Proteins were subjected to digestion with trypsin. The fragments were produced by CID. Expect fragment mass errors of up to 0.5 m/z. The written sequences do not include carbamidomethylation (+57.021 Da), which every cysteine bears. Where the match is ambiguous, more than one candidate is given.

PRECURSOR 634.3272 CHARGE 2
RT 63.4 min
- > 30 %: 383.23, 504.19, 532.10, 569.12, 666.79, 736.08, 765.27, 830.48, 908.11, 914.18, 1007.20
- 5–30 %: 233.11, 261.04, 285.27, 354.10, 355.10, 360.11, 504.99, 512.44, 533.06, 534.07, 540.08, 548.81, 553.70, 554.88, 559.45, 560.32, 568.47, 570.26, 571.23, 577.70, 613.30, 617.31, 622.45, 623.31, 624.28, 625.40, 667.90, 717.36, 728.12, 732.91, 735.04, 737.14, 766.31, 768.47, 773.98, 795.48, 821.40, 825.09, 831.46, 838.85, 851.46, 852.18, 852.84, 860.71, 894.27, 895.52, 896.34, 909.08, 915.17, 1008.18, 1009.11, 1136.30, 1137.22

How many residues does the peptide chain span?
Number of residues: 11.

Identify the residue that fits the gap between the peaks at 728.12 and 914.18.
The difference is 186.06, which corresponds to tryptophan (W), residue mass 186.08.

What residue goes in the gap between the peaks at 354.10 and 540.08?
Gap 185.98: tryptophan (W), residue mass 186.08.

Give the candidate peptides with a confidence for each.
LFVGDPVWTPH
Probability correct: 99%

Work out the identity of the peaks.
736.08,y6
504.19,y9^2+
532.10,b5
1007.20,y9
914.18,b8
908.11,y8
737.14,y6 isotope
261.04,b2
1008.18,y9 isotope
354.10,y3
625.40,p-18^2+
915.17,b8 isotope
909.08,y8 isotope
233.11,a2
1136.30,y10-18
533.06,b5 isotope
728.12,b7
540.08,y4
360.11,b3
1137.22,y10-18 isotope
577.70,y10^2+

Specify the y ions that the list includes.
y3, y4, y6, y8, y9 and y10.

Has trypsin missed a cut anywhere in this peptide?
Zero.

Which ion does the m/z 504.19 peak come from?
m/z 504.19 is identified as y9^2+, representing the last 9 residues (VGDPVWTPH), charge 2+.

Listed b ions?
b2, b3, b5, b7 and b8.